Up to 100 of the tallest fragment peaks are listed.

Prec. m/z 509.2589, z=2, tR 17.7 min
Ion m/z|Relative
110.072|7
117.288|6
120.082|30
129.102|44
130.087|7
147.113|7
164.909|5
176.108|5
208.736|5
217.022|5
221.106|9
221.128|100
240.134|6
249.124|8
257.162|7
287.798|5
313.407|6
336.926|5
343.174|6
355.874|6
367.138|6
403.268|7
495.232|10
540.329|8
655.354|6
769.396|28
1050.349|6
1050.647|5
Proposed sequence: TFNDHKQK
Estimated confidence: 0.99
Modified residues: none
Elemental formula: C44H68N14O14
Calculated monoisotopic mass: 1016.5039 Da
Precursor error: -0.7 ppm
Intensity explained: 77%
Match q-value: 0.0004
Source protein: Golgi integral membrane protein 4 (GOLIM4, O00461)
Protein's organism: Homo sapiens
Measured neutral mass: 1016.503 Da
Annotated peaks:
- 110.072: imm H
- 120.082: imm F
- 129.102: y(1)-H2O
- 130.087: y(1)-NH3
- 147.113: y(1)
- 221.128: a(2)
- 249.124: b(2)
- 257.162: y(2)-H2O
- 367.138: internal NDH
- 403.268: y(3)
- 495.232: internal NDHK
- 540.329: y(4)
- 655.354: y(5)
- 769.396: y(6)

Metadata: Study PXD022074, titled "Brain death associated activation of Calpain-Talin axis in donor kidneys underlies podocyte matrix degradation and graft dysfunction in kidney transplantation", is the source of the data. Sample origin: Homo sapiens. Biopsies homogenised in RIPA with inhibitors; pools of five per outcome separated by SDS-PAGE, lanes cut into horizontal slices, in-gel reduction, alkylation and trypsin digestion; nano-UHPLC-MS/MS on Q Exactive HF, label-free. Proteins were proteolysed with trypsin. Tandem mass spectra were obtained on Q Exactive HF.